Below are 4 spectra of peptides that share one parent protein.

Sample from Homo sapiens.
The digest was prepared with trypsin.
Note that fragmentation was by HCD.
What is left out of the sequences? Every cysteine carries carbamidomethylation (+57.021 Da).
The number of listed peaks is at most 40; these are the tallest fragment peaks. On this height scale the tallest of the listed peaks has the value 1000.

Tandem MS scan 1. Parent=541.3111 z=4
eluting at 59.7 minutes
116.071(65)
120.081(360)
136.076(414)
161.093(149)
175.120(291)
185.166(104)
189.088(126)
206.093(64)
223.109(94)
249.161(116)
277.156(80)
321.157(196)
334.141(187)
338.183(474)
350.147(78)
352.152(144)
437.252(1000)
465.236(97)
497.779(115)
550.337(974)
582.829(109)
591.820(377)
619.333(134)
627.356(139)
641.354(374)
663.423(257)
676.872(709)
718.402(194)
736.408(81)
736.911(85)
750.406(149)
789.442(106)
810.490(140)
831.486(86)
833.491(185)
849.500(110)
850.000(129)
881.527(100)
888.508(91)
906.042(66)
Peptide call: TSYLVLRPHDVAFLLVYR [0.99]
Peak identities:
116.071(65) ?
120.081(360) imm. F
136.076(414) imm. Y
161.093(149) a2
175.120(291) y1
185.166(104) ?
189.088(126) b2
206.093(64) ?
223.109(94) ?
249.161(116) int(YL-CO)
277.156(80) int(YL)
321.157(196) y2-NH3
334.141(187) b3-H2O
338.183(474) y2
350.147(78) int(PHD)
352.152(144) b3
437.252(1000) y3
465.236(97) b4
497.779(115) ?
550.337(974) y4
582.829(109) ?
591.820(377) b10^2
619.333(134) ?
627.356(139) ?
641.354(374) b11^2
663.423(257) y5
676.872(709) b12^2
718.402(194) ?
736.408(81) ?
736.911(85) ?
750.406(149) b13^2
789.442(106) ?
810.490(140) y6
831.486(86) ?
833.491(185) b7
849.500(110) y14^2
850.000(129) y14^2 iso1
881.527(100) y7
888.508(91) ?
906.042(66) y15^2

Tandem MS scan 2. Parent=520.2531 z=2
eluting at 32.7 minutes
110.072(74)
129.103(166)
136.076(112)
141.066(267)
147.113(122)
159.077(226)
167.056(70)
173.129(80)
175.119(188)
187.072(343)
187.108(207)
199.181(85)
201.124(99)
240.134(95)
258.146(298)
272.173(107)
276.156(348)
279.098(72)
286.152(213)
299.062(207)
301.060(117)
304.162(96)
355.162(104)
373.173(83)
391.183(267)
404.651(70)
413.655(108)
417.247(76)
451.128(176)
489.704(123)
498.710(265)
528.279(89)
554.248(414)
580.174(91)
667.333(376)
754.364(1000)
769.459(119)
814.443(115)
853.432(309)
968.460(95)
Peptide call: ADVSLYN(+0.98)EK [0.99]
Peak identities:
110.072(74) ?
129.103(166) y1-H2O
136.076(112) imm. Y
141.066(267) ?
147.113(122) y1
159.077(226) a2
167.056(70) ?
173.129(80) int(SL-CO)
175.119(188) ?
187.072(343) b2
187.108(207) int(VS)
199.181(85) ?
201.124(99) int(SL)
240.134(95) ?
258.146(298) a3
272.173(107) ?
276.156(348) y2
279.098(72) int(YN(+0.98))
286.152(213) ?
299.062(207) ?
301.060(117) ?
304.162(96) ?
355.162(104) b4-H2O
373.173(83) b4
391.183(267) y3
404.651(70) ?
413.655(108) ?
417.247(76) ?
451.128(176) ?
489.704(123) ?
498.710(265) ?
528.279(89) ?
554.248(414) y4
580.174(91) ?
667.333(376) y5
754.364(1000) y6
769.459(119) ?
814.443(115) ?
853.432(309) y7
968.460(95) y8

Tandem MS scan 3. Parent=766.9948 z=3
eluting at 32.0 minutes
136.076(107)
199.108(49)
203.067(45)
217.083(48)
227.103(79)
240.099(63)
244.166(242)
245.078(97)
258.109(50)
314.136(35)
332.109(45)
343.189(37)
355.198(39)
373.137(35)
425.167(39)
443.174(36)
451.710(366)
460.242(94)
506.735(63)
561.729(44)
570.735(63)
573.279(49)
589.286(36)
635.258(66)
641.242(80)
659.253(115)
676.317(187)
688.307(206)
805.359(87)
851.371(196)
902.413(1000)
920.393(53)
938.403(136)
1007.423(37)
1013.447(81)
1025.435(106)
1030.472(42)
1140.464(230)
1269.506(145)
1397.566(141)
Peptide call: WRTEDYSSDEQPESESEPK [0.98]
Peak identities:
136.076(107) imm. Y
199.108(49) int(PE-CO)
203.067(45) int(SD)
217.083(48) int(ES)
227.103(79) int(PE)
240.099(63) int(EQ-H2O)
244.166(242) y2
245.078(97) int(ED)
258.109(50) int(EQ)
314.136(35) int(PES)
332.109(45) int(SDE)
343.189(37) b2
355.198(39) y3-H2O
373.137(35) int(DEQ)
425.167(39) ?
443.174(36) ?
451.710(366) y8^2
460.242(94) y4
506.735(63) y9-H2O^2
561.729(44) b9-H2O^2
570.735(63) b9^2
573.279(49) b4
589.286(36) y5
635.258(66) b10^2
641.242(80) ?
659.253(115) int(PESESE)
676.317(187) y6
688.307(206) b5
805.359(87) y7
851.371(196) b6
902.413(1000) y8
920.393(53) b7-H2O
938.403(136) b7
1007.423(37) b8-H2O
1013.447(81) y9-NH3
1025.435(106) b8
1030.472(42) y9
1140.464(230) b9
1269.506(145) b10
1397.566(141) b11

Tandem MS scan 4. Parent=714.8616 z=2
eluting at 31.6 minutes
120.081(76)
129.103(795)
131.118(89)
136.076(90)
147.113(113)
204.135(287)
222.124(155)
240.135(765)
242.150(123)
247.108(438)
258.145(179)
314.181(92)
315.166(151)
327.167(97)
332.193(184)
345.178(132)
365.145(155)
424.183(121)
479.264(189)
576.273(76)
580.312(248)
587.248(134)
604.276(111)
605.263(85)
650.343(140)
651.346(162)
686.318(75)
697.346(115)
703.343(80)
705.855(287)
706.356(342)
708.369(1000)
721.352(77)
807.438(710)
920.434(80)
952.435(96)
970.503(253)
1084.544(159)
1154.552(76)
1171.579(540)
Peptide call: EKSNYVGATFQGK [0.99]
Peak identities:
120.081(76) imm. F
129.103(795) y1-H2O
131.118(89) ?
136.076(90) imm. Y
147.113(113) y1
204.135(287) y2
222.124(155) ?
240.135(765) b2-H2O
242.150(123) ?
247.108(438) ?
258.145(179) b2
314.181(92) y3-H2O
315.166(151) y3-NH3
327.167(97) b3-H2O
332.193(184) y3
345.178(132) b3
365.145(155) int(SNY)
424.183(121) ?
479.264(189) y4
576.273(76) ?
580.312(248) y5
587.248(134) ?
604.276(111) b5-H2O
605.263(85) b5-NH3
650.343(140) y12^2
651.346(162) y6
686.318(75) ?
697.346(115) ?
703.343(80) b6-H2O
705.855(287) prec-H2O^2
706.356(342) prec-NH3^2
708.369(1000) y7
721.352(77) b6
807.438(710) y8
920.434(80) ?
952.435(96) ?
970.503(253) y9
1084.544(159) y10
1154.552(76) y11-NH3
1171.579(540) y11

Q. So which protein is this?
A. Disintegrin and metalloproteinase domain-containing protein 2 (ADAM2, Q99965).

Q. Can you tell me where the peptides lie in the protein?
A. ADVSLYNEK (148-156), TSYLVLRPHDVAFLLVYR (255-272), EKSNYVGATFQGK (273-285), WRTEDYSSDEQPESESEPK (716-734).

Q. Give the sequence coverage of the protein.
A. Sequence coverage: 59/735 residues, 8%.